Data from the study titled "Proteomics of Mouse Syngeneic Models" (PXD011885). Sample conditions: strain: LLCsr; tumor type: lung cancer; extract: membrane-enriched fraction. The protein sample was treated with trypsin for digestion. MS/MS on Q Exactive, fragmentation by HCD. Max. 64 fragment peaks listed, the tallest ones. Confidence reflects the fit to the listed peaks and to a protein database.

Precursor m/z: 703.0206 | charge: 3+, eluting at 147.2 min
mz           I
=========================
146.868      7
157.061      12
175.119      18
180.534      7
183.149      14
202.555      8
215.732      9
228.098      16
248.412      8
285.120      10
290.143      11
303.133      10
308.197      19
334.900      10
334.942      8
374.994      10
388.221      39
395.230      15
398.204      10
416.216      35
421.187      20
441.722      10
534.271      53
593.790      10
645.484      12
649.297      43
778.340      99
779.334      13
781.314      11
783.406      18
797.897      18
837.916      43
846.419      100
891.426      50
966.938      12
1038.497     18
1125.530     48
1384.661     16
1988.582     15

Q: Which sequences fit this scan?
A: SSAGLPPLSATSFLEDLMDR
Probability: 99%

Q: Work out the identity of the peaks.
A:
157.061,b2-H2O
175.119,y1
228.098,b3-H2O
285.120,b4-H2O
290.143,y2
303.133,b4
308.197,int. LPP
388.221,a5
395.230,int. PPLS
398.204,b5-H2O
416.216,b5
421.187,y3
534.271,y4
649.297,y5
778.340,y6
797.897,y14 2+
837.916,y15-NH3 2+
846.419,y15 2+
891.426,y7
1038.497,y8
1125.530,y9
1384.661,y12

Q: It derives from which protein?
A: Metal cation symporter ZIP14 (Slc39a14, Q75N73), residues 29 to 48.

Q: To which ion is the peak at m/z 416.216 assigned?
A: Peak m/z 416.216 -> b5: the first 5 residues (SSAGL), charge 1+.